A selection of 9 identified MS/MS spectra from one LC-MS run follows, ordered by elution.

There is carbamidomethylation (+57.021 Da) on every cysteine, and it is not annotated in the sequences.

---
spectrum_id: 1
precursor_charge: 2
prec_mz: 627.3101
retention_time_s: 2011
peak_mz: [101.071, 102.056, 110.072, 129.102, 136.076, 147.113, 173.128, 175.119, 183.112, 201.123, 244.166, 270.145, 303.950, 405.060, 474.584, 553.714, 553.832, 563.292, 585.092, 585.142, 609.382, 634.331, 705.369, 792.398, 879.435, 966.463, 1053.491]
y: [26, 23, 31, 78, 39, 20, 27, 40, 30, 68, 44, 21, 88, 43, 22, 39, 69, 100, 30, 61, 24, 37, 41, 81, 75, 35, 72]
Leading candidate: LSSSSSAAPQYR (99%)
Calculated monoisotopic mass: 1252.6048 Da
Cleavages seen: 8 of 11
Labelled peaks: {"101.071": "imm Q", "136.076": "imm Y", "173.128": "a2", "175.119": "y1", "183.112": "b2-H2O", "201.123": "b2", "270.145": "b3-H2O", "563.292": "y4", "634.331": "y5", "705.369": "y6", "792.398": "y7", "879.435": "y8", "966.463": "y9", "1053.491": "y10"}

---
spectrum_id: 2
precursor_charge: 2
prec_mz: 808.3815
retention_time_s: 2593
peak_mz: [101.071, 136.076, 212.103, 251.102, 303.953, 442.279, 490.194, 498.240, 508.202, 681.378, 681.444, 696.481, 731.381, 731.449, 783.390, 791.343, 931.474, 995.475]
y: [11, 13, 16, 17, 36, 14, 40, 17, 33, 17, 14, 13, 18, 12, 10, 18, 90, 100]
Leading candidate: DYQTLPDGHM(ox)PAVR (90%)
Calculated monoisotopic mass: 1614.7460 Da
Cleavages seen: 4 of 13
Labelled peaks: {"101.071": "imm Q", "136.076": "imm Y", "251.102": "a2", "442.279": "y4", "490.194": "b4-H2O", "498.240": "y9^2", "508.202": "b4", "783.390": "y7", "931.474": "y9-CH4SO", "995.475": "y9"}

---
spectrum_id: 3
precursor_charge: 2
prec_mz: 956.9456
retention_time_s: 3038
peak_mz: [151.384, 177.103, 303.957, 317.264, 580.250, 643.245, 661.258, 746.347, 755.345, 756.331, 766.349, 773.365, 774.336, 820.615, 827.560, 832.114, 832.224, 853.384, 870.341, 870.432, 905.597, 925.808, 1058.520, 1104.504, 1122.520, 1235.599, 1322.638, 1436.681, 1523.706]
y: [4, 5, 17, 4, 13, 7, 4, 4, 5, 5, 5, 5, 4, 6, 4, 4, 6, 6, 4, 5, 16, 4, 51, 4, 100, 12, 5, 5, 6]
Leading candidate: GFGQSNSLPTASSVGSGM(ox)GR (90%)
Calculated monoisotopic mass: 1911.8745 Da
Cleavages seen: 8 of 19
Labelled peaks: {"177.103": "a2", "580.250": "y6", "661.258": "b7-NH3", "766.349": "y8", "773.365": "b8-H2O", "774.336": "b8-NH3", "853.384": "y9", "1058.520": "y12-CH4SO", "1104.504": "y12-H2O", "1122.520": "y12", "1235.599": "y13", "1322.638": "y14", "1436.681": "y15", "1523.706": "y16"}

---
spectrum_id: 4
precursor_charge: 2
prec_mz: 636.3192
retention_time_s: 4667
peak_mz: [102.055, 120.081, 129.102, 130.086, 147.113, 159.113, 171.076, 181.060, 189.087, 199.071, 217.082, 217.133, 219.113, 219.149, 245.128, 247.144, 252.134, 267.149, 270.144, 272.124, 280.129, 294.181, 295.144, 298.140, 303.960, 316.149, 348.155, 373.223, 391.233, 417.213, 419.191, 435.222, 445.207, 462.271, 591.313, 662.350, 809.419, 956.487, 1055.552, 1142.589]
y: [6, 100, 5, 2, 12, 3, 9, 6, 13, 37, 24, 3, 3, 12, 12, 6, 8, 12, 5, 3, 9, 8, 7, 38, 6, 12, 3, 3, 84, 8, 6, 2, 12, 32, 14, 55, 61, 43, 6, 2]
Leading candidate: ESVFFAEAPFK (99%)
Calculated monoisotopic mass: 1270.6234 Da
Cleavages seen: 10 of 10
Labelled peaks: {"102.055": "a1", "120.081": "imm F", "129.102": "y1-H2O", "130.086": "y1-NH3", "147.113": "y1", "189.087": "a2", "199.071": "b2-H2O", "217.082": "b2", "217.133": "internal PF-CO", "219.113": "internal FA", "219.149": "internal VF-CO", "245.128": "internal PF", "247.144": "internal VF", "267.149": "internal FF-CO", "272.124": "internal AEA", "294.181": "y2", "295.144": "internal FF", "298.140": "b3-H2O", "316.149": "b3", "348.155": "internal FAE", "373.223": "y3-H2O", "391.233": "y3", "419.191": "internal FAEA", "445.207": "b4-H2O", "462.271": "y4", "591.313": "y5", "662.350": "y6", "809.419": "y7", "956.487": "y8", "1055.552": "y9", "1142.589": "y10"}

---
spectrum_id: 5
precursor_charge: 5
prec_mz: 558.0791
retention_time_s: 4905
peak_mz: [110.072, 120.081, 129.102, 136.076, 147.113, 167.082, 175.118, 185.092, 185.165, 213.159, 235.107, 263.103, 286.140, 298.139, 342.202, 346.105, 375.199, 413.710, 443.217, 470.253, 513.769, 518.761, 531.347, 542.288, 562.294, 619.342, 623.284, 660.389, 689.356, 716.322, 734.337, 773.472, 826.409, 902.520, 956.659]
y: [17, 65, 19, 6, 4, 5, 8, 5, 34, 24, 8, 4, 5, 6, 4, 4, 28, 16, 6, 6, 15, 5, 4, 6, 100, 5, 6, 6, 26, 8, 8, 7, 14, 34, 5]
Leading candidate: EM(ox)SEKLPEAVDFGTLPSLHFVHMR (90%)
Calculated monoisotopic mass: 2785.3568 Da
Cleavages seen: 10 of 23
Labelled peaks: {"110.072": "imm H", "120.081": "imm F", "167.082": "internal PS-H2O", "175.118": "y1", "185.092": "internal PS", "235.107": "internal DF-CO", "263.103": "internal DF", "286.140": "internal AVD", "298.139": "internal PEA", "346.105": "b3-H2O", "375.199": "y9^3", "413.710": "y6^2", "443.217": "y3", "470.253": "y7^2", "513.769": "y8^2", "542.288": "y4", "562.294": "y9^2", "623.284": "b11^2", "689.356": "y5", "716.322": "b6-H2O", "734.337": "b6", "826.409": "y6"}

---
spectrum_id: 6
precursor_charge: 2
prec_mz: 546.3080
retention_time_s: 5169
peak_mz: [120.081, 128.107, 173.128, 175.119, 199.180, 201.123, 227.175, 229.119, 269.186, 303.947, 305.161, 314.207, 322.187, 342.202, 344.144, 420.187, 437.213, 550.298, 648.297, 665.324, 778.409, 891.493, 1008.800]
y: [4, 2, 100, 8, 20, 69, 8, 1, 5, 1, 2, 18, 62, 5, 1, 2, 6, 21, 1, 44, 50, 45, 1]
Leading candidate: SLLLDIDFR (99%)
Calculated monoisotopic mass: 1090.6023 Da
Cleavages seen: 7 of 8
Labelled peaks: {"120.081": "imm F", "173.128": "a2", "175.119": "y1", "199.180": "internal LL-CO", "201.123": "b2", "227.175": "internal LL", "229.119": "internal LD", "305.161": "y2-NH3", "314.207": "b3", "322.187": "y2", "342.202": "internal LLD", "344.144": "internal DID", "420.187": "y3-NH3", "437.213": "y3", "550.298": "y4", "648.297": "y5-NH3", "665.324": "y5", "778.409": "y6", "891.493": "y7"}

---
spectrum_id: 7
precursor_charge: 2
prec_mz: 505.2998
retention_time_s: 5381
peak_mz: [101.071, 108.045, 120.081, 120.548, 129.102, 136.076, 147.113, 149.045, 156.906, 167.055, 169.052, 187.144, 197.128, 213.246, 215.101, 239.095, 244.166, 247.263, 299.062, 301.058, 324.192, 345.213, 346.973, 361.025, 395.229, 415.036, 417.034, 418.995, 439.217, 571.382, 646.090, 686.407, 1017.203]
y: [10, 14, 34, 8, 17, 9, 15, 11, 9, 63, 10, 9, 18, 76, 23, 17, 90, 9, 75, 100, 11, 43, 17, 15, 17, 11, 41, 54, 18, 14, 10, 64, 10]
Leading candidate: (pyro)-QLVDLLTPK (99%)
Calculated monoisotopic mass: 1008.5855 Da
Cleavages seen: 5 of 8
Labelled peaks: {"101.071": "imm Q", "129.102": "y1-H2O", "147.113": "y1", "197.128": "a2", "244.166": "y2", "324.192": "b3", "345.213": "y3", "439.217": "b4", "571.382": "y5", "686.407": "y6"}

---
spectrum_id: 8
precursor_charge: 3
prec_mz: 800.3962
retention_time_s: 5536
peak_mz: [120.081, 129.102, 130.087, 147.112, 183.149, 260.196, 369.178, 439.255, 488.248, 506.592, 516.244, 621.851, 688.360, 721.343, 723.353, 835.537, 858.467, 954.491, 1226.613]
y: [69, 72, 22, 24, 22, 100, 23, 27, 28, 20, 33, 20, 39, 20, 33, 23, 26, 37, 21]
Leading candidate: FPDGVPLLDPIDDM(ox)GIQDQGLK (90%)
Calculated monoisotopic mass: 2398.1726 Da
Cleavages seen: 6 of 21
Labelled peaks: {"120.081": "imm F", "129.102": "y1-H2O", "130.087": "y1-NH3", "147.112": "y1", "260.196": "y2", "369.178": "internal PDGV", "439.255": "internal PLLD", "488.248": "a5", "516.244": "b5", "688.360": "y6", "723.353": "y13^2", "858.467": "y8", "954.491": "b9"}

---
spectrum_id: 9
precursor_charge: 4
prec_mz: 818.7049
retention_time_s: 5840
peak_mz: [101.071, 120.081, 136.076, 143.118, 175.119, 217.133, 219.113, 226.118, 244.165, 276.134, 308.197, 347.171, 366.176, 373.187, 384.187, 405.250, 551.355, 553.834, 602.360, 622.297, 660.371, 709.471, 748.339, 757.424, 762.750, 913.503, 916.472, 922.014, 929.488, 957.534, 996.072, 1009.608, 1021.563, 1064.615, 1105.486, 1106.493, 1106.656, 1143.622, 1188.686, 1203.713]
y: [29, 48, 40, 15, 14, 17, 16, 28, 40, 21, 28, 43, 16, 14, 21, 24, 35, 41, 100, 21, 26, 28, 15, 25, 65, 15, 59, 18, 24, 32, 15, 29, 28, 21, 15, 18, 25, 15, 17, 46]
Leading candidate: AFQFQPPLPPGTPPPLPQGTPPPLFTPPLPK (90%)
Calculated monoisotopic mass: 3270.7845 Da
Cleavages seen: 10 of 30
Labelled peaks: {"101.071": "imm Q", "120.081": "imm F", "219.113": "b2", "226.118": "internal QP", "244.165": "y2", "276.134": "internal FQ", "308.197": "internal PPL", "347.171": "b3", "373.187": "internal FQP", "384.187": "internal PQGT", "405.250": "internal PPLP", "551.355": "y5", "553.834": "y10^2", "602.360": "y11^2", "622.297": "b5", "929.488": "b8", "996.072": "y19^2", "1009.608": "y9", "1106.656": "y10", "1203.713": "y11"}

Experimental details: The specimen is from Mus musculus. The study seeks RNA-binding proteins that prefer m6A-modified RNA, using a biotinylated RNA bait from a known m6A site in the Dlg4 (PSD-95) mRNA 3'-UTR. Lysates of a mouse hippocampal cell line were pulled down with m6A-RNA, unmodified A-RNA or no RNA, and the eluates were compared by proteomics. The sample: strain: mHippoE-2; material: hippocampal cell line lysate; extract: RNA pulldown, streptavidin-agarose, biotin elution. The sample was digested using trypsin. Recorded on Q Exactive HF.